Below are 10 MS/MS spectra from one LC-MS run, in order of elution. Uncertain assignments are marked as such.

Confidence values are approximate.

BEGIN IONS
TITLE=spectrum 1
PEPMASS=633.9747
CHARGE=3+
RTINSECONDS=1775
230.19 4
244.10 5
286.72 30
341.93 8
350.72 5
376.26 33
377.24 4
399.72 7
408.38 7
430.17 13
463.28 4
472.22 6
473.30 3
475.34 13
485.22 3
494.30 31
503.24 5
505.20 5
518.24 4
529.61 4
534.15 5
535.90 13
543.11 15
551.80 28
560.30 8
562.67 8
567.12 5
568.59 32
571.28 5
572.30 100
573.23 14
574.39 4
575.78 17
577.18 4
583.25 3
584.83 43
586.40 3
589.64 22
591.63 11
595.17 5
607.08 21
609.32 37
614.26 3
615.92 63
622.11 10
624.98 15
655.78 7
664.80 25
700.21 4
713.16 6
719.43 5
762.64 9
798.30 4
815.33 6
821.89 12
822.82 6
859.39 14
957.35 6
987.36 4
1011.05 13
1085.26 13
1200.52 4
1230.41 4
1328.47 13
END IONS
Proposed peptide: (+229.16)-GSETDS(+79.97)AQDQPVK(+229.16)
Confidence: 95%
Cleavages seen: 8 of 12 | Protein match: Glycylpeptide N-tetradecanoyltransferase 1 (NMT1, P30419) | Position in protein: 68-80
Fragment assignments: 286.72 [y3(2+)]; 350.72 [y4(2+)]; 376.26 [y1]; 377.24 [y1 iso1]; 408.38 [y5(2+)]; 430.17 [b7-98(2+)]; 472.22 [y6(2+)]; 475.34 [y2]; 485.22 [b3-18]; 494.30 [b8-98(2+)]; 503.24 [b3]; 534.15 [b8-18(2+)]; 543.11 [b8(2+)]; 551.80 [b9-98(2+)]; 572.30 [y3]; 573.23 [y3 iso1]; 591.63 [y8(2+) or b9-18(2+)]; 615.92 [b10-98(2+)]; 655.78 [b10-18(2+)]; 664.80 [b10(2+)]; 700.21 [y4]; 719.43 [b5]; 762.64 [b12(2+)]; 815.33 [y5]; 859.39 [b7-98]; 957.35 [b7]; 987.36 [b8-98]; 1085.26 [b8]; 1200.52 [b9]; 1230.41 [b10-98]; 1328.47 [b10]

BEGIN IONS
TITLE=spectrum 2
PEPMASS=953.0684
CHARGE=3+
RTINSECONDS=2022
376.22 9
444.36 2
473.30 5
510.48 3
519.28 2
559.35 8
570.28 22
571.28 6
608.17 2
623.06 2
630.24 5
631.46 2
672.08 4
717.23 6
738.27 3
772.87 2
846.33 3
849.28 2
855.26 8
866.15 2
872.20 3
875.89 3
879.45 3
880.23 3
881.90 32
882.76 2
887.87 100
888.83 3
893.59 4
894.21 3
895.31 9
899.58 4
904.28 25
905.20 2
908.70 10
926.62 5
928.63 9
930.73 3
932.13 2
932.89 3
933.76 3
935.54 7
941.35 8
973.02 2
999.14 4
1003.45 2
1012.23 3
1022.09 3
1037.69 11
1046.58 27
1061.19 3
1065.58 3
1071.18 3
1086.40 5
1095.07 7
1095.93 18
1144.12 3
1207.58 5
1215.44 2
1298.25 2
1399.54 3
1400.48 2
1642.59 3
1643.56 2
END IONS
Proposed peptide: (+229.16)-AEAESPGGASES(+79.97)DQDGGHES(+79.97)PPK(+229.16)
Confidence: 90%
Other contenders: (+229.16)-AEAESPGGAS(+79.97)ESDQDGGHES(+79.97)PPK(+229.16), probability 5%
Cleavages seen: 9 of 22 | Protein match: Paraneoplastic antigen-like protein 8A (PNMA8A, Q86V59) | Position in protein: 324-346
Fragment assignments under the best match: 376.22 [y1]; 559.35 [y8(2+)]; 570.28 [y3]; 571.28 [y3 iso1]; 608.17 [b11(2+)]; 630.24 [b4]; 717.23 [b5]; 738.27 [y11(2+)]; 772.87 [y12-98(2+)]; 849.28 [y5-17]; 1003.45 [y6]; 1065.58 [y19-98(2+)]; 1086.40 [b10]; 1144.12 [b21-98(2+)]; 1399.54 [b13-98]; 1400.48 [b13-98 iso1]

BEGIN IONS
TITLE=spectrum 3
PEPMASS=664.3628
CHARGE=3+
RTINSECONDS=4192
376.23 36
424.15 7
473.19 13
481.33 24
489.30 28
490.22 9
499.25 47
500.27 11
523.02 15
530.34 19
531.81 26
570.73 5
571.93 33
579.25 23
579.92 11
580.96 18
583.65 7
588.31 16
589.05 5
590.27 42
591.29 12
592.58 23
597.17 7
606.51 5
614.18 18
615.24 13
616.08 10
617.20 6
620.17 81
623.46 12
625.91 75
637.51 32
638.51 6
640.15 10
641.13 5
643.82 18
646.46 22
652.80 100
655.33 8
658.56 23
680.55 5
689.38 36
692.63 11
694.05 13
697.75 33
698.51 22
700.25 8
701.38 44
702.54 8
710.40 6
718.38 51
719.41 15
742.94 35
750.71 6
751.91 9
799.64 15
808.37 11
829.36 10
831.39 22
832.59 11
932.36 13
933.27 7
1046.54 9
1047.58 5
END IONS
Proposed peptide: (+229.16)-SLS(+79.97)PNHNTLQTLK(+229.16)
Confidence: 55%
Other contenders: (+229.16)-S(+79.97)LSPNHNTLQTLK(+229.16), probability 45%
Protein match: E3 ubiquitin-protein ligase MYCBP2 (MYCBP2, O75592) | Position in protein: 2787-2799
Fragment assignments under the best match: 376.23 [y1]; 424.15 [b6-98(2+)]; 473.19 [b6(2+)]; 481.33 [b7-98(2+)]; 489.30 [y2]; 490.22 [y2 iso1]; 499.25 [b3-98]; 500.27 [b3-98 iso1]; 530.34 [b7(2+)]; 531.81 [b8-98(2+)]; 571.93 [b8-18(2+)]; 579.25 [b3-18]; 580.96 [b8(2+)]; 588.31 [b9-98(2+)]; 590.27 [y3]; 591.29 [y3 iso1]; 592.58 [y8(2+)]; 597.17 [b3]; 637.51 [b9(2+)]; 652.80 [b10-98(2+)]; 658.56 [precursor-18(3+)]; 697.75 [y10(2+)]; 701.38 [b10(2+)]; 710.40 [b5-98]; 718.38 [y4]; 719.41 [y4 iso1]; 742.94 [b11-18(2+)]; 751.91 [b11(2+)]; 808.37 [b5 or b12(2+)]; 831.39 [y5]; 832.59 [y5 iso1]; 1046.54 [y7]; 1047.58 [y7 iso1]

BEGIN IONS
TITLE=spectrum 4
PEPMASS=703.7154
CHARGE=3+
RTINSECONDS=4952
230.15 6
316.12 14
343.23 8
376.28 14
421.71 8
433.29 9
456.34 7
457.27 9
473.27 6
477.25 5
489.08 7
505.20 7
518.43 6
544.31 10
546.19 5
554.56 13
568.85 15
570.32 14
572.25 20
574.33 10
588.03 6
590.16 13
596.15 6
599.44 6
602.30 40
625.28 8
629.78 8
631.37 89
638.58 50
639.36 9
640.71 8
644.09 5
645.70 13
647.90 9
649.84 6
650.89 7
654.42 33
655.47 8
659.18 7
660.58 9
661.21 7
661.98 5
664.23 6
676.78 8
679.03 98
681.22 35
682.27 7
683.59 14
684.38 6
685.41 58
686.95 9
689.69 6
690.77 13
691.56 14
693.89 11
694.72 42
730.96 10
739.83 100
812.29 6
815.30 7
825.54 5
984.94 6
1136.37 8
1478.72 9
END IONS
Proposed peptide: (+229.16)-TVQSNS(+79.97)PISALAPTGK(+229.16)
Confidence: 85%
Cleavages seen: 6 of 15 | Protein match: Vesicle-associated membrane protein-associated protein B/C (VAPB, O95292) | Position in protein: 201-216
Fragment assignments: 316.12 [y4(2+)]; 376.28 [y1]; 433.29 [y2]; 544.31 [y9(2+)]; 568.85 [b8(2+)]; 631.37 [y4]; 647.90 [b10(2+)]; 685.41 [y5-17]; 690.77 [b12-98(2+)]; 730.96 [b12-18(2+)]; 739.83 [b12(2+)]; 1136.37 [b8]; 1478.72 [b12]

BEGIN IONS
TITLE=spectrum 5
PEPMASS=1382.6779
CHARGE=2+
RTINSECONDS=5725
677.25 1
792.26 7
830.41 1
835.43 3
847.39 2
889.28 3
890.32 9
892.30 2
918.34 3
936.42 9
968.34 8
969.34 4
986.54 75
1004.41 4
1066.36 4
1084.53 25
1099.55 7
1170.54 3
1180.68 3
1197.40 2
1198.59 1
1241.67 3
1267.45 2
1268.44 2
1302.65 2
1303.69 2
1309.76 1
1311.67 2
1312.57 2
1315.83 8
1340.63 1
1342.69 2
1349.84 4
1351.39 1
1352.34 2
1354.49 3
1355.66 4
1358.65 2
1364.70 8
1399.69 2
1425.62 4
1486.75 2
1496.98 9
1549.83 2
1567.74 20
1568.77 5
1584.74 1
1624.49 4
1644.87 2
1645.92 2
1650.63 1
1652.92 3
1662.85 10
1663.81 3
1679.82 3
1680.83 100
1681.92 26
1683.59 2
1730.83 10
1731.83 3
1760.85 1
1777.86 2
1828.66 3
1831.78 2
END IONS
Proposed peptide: (+229.16)-VSSSSGTTPFSSAAALPPGS(+79.97)YASLGR
Confidence: 55%
Other contenders: (+229.16)-VSSSSGTTPFSSAAALPPGSYAS(+79.97)LGR, probability 45%
Protein match: CLIP-associating protein 1 (CLASP1, Q7Z460) | Position in protein: 614-639
Fragment assignments under the best match: 792.26 [y8-98]; 835.43 [b7]; 889.28 [y9-98]; 890.32 [y8]; 918.34 [b8-18]; 936.42 [b8]; 986.54 [y10-98]; 1066.36 [y10-18]; 1084.53 [y10]; 1099.55 [y11-98]; 1170.54 [y12-98]; 1180.68 [b10]; 1197.40 [y11]; 1198.59 [y11 iso1]; 1241.67 [y13-98]; 1399.69 [y15-98]; 1425.62 [b13]; 1486.75 [y16-98]; 1567.74 [b15]; 1568.77 [b15 iso1]; 1652.92 [a16]; 1662.85 [b16-18]; 1680.83 [b16]; 1681.92 [b16 iso1]; 1730.83 [y18-98]; 1777.86 [b17]; 1831.78 [y19-98]

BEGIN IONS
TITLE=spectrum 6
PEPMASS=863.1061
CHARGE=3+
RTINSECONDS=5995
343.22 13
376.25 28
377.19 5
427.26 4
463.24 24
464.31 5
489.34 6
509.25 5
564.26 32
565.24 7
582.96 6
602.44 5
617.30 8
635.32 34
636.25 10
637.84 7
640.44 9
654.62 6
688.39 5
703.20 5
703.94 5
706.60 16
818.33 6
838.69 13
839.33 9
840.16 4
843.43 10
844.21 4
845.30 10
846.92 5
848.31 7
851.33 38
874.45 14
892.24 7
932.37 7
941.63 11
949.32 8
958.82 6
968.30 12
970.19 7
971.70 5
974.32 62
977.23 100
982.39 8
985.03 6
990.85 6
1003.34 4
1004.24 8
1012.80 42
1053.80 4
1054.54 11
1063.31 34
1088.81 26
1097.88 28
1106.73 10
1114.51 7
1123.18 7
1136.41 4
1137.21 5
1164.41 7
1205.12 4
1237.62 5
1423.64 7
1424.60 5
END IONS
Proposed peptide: (+229.16)-LPS(+79.97)PTSPFSSLSQDQAATSK(+229.16)
Confidence: 85%
Other contenders: (+229.16)-LPSPTS(+79.97)PFSSLSQDQAATSK(+229.16), probability 10%
Cleavages seen: 11 of 19 | Protein match: LIM domain only protein 7 (LMO7, Q8WWI1) | Position in protein: 986-1005
Fragment assignments under the best match: 343.22 [b1]; 376.25 [y1]; 377.19 [y1 iso1]; 463.24 [y2]; 464.31 [y2 iso1]; 509.25 [b3-98]; 564.26 [y3]; 565.24 [y3 iso1]; 617.30 [y4-18]; 635.32 [y4]; 636.25 [y4 iso1]; 688.39 [y5-18]; 839.33 [y14-18(2+)]; 848.31 [y14(2+)]; 874.45 [b6-18]; 941.63 [b15(2+)]; 949.32 [y7]; 977.23 [b16(2+)]; 990.85 [y17(2+)]; 1012.80 [b17(2+)]; 1063.31 [b18(2+)]; 1106.73 [b19(2+)]; 1123.18 [y19(2+)]; 1136.41 [b8]; 1164.41 [y9]; 1423.64 [b11]; 1424.60 [b11 iso1]

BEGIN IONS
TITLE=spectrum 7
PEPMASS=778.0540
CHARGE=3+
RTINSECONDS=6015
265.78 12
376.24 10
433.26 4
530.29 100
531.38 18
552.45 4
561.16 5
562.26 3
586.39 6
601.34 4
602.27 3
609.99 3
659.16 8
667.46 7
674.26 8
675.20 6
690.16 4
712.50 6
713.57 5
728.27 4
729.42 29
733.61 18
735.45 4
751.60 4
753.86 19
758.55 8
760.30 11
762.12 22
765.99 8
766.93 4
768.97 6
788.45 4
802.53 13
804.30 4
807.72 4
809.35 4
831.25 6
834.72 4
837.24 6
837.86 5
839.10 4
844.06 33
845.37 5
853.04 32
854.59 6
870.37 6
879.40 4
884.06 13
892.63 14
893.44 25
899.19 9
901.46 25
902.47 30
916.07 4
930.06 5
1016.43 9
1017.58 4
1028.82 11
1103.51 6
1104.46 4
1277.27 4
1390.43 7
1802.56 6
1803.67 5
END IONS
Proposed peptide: (+229.16)-FALLQVDSGSGSDS(+79.97)EPGK(+229.16)
Confidence: 65%
Other contenders: (+229.16)-FALLQVDSGS(+79.97)GSDSEPGK(+229.16), probability 20%; (+229.16)-FALLQVDSGSGS(+79.97)DSEPGK(+229.16), probability 10%
Protein match: G kinase-anchoring protein 1 (GKAP1, Q5VSY0) | Position in protein: 16-33
Fragment assignments under the best match: 265.78 [y3(2+)]; 376.24 [y1]; 433.26 [y2]; 530.29 [y3]; 531.38 [y3 iso1]; 561.16 [b3]; 609.99 [y11-98(2+)]; 667.46 [y12-98(2+)]; 674.26 [b4]; 728.27 [y5-98]; 753.86 [b13(2+)]; 765.99 [y13(2+)]; 788.45 [b14-98(2+)]; 802.53 [b5]; 809.35 [y5-17]; 853.04 [b15-98(2+)]; 892.63 [b15-18(2+)]; 901.46 [b6 or b16-98(2+)]; 1016.43 [b7]; 1017.58 [b7 iso1]; 1103.51 [b8]; 1104.46 [b8 iso1]; 1802.56 [b15]; 1803.67 [b15 iso1]

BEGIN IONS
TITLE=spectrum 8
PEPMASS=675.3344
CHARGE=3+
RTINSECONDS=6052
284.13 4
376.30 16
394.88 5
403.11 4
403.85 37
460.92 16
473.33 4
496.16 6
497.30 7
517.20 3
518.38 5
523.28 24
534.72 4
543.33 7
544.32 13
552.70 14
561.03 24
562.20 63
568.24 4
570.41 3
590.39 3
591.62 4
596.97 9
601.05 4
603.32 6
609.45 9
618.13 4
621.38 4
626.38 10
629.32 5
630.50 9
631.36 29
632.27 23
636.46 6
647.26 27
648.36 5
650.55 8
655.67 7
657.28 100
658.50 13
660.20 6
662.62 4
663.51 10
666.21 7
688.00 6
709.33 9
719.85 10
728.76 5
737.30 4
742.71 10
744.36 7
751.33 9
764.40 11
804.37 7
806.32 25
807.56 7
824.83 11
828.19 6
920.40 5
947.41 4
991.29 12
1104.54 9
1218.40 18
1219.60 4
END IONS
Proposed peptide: (+229.16)-SNST(+79.97)EYLNPWFK(+229.16)
Confidence: 45%
Other contenders: (+229.16)-SNS(+79.97)TEYLNPWFK(+229.16), probability 20%; (+229.16)-SNSTEY(+79.97)LNPWFK(+229.16), probability 20%; (+229.16)-S(+79.97)NSTEYLNPWFK(+229.16), probability 10%
Protein match: Isoform 2 of Disintegrin and metalloproteinase domain-containing protein 22 (ADAM22, Q9P0K1-2) | Position in protein: 819-830
Fragment assignments under the best match: 376.30 [y1]; 403.11 [a2]; 403.85 [y4(2+)]; 460.92 [y5(2+)]; 496.16 [b6(2+)]; 517.20 [y6(2+)]; 523.28 [y2]; 552.70 [b7(2+)]; 561.03 [b8-98(2+)]; 609.45 [b9-98(2+)]; 663.51 [y8(2+)]; 709.33 [y3]; 742.71 [b10-18(2+) or b10-17(2+)]; 751.33 [b10(2+)]; 806.32 [y4]; 824.83 [b11(2+)]; 828.19 [b5]; 920.40 [y5]; 991.29 [b6]; 1104.54 [b7]; 1218.40 [b8]; 1219.60 [b8 iso1]

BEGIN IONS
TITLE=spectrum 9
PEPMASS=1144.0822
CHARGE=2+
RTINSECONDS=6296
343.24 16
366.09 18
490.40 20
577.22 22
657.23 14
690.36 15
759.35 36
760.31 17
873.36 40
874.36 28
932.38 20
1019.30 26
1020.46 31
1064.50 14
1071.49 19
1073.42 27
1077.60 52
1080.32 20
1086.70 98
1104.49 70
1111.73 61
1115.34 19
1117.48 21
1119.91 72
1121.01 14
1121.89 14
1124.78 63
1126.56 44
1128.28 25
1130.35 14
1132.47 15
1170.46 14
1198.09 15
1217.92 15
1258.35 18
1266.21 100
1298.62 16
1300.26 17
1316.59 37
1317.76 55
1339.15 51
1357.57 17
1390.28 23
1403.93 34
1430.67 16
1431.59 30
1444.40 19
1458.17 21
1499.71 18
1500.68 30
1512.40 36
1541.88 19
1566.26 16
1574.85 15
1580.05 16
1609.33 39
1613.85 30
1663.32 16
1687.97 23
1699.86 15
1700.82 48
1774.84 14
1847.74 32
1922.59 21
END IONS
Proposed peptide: (+229.16)-LFSLS(+79.97)NPSLSTTNLSGPSR
Confidence: 90%
Other contenders: (+229.16)-LFSLSNPS(+79.97)LSTTNLSGPSR, probability 10%
Cleavages seen: 9 of 18 | Protein match: CREB-regulated transcription coactivator 3 (CRTC3, Q6UUV7) | Position in protein: 366-384
Fragment assignments under the best match: 343.24 [b1]; 490.40 [b2]; 577.22 [b3]; 690.36 [b4]; 759.35 [b5-98]; 760.31 [b5-98 iso1]; 873.36 [b6-98]; 874.36 [b6-98 iso1]; 932.38 [y9]; 1019.30 [y10]; 1132.47 [y11]; 1298.62 [y13-18]; 1316.59 [y13]; 1430.67 [y14]; 1499.71 [y15-98]; 1699.86 [y17-98]

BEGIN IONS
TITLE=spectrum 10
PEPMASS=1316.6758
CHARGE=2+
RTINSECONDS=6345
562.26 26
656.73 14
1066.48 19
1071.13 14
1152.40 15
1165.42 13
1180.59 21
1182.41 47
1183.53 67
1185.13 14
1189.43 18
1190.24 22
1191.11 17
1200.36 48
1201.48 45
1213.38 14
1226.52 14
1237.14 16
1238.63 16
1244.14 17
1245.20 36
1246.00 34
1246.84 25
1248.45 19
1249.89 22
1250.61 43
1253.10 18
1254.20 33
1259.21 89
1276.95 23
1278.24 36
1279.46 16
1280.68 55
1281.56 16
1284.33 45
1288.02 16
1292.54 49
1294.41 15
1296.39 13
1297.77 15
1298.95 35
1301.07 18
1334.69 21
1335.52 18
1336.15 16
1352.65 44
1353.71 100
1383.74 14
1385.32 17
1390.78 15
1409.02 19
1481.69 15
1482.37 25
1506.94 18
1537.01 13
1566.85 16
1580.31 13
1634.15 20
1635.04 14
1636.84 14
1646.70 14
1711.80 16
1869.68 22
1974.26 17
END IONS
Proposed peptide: (+229.16)-GRPGS(+79.97)GTSGVDSLSNFIESVK(+229.16)
Confidence: 45%
Other contenders: (+229.16)-GRPGSGTS(+79.97)GVDSLSNFIESVK(+229.16), probability 25%; (+229.16)-GRPGSGT(+79.97)SGVDSLSNFIESVK(+229.16), probability 20%
Protein match: RNA-binding protein 12B (RBM12B, Q8IXT5) | Position in protein: 94-114
Fragment assignments under the best match: 562.26 [y3]; 1066.48 [b9]; 1152.40 [y8]; 1165.42 [b10]; 1182.41 [b11-98]; 1280.68 [b11]; 1281.56 [b11 iso1]; 1334.69 [y10-18]; 1335.52 [y10-18 iso1]; 1352.65 [y10]; 1566.85 [y12]

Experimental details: Species: Homo sapiens. Sample details: strain: HEK293T; material: cells; extract: phosphopeptide enrichment (Fe-NTA); fraction: 1. The proteins had been digested by trypsin. Mass spectrometer: Orbitrap Fusion Lumos. Fragmentation method: CID. Fragment m/z values are accurate only to about 0.5.